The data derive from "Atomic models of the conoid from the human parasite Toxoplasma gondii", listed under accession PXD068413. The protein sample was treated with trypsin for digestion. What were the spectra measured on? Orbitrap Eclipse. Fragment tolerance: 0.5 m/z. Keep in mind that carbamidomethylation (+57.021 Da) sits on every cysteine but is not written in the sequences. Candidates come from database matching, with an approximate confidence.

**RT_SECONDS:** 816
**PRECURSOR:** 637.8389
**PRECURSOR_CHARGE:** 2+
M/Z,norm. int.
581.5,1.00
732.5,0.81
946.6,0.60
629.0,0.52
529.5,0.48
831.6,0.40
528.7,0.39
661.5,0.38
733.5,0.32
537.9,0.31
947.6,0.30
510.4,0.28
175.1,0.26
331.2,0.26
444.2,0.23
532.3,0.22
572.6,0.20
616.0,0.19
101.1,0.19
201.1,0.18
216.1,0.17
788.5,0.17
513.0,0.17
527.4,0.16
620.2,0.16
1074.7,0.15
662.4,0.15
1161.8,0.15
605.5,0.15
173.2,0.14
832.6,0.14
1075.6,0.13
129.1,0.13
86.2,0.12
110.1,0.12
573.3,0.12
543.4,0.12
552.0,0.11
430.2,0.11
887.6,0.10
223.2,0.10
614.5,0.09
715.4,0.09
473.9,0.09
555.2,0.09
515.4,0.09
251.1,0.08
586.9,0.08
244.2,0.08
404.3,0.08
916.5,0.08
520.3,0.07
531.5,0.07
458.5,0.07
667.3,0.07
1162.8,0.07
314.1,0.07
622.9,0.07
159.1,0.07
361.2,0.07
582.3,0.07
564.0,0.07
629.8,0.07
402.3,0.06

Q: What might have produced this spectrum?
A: ISQDVAEQTKR
Conf.: 99%

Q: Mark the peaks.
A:
- y10^2, 581.5
- y6, 732.5
- y8, 946.6
- p-H2O^2, 629.0
- y7, 831.6
- y5, 661.5
- y6 isotope, 733.5
- y9^2, 537.9
- y8 isotope, 947.6
- y1, 175.1
- y5^2, 331.2
- b4, 444.2
- y4, 532.3
- b2, 201.1
- y9, 1074.7
- y5 isotope, 662.4
- y10, 1161.8
- a2, 173.2
- y7 isotope, 832.6
- b5, 543.4
- b6, 614.5
- y6-NH3 or a7, 715.4
- y8^2, 473.9
- y4-NH3 or a5, 515.4
- y3, 404.3
- y10 isotope, 1162.8

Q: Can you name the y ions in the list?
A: y1, y3, y4, y5, y6, y7, y8, y9 and y10.

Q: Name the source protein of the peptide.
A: Uncharacterized protein (TGME49_295650, A0A125YFC5), residues 497 to 507.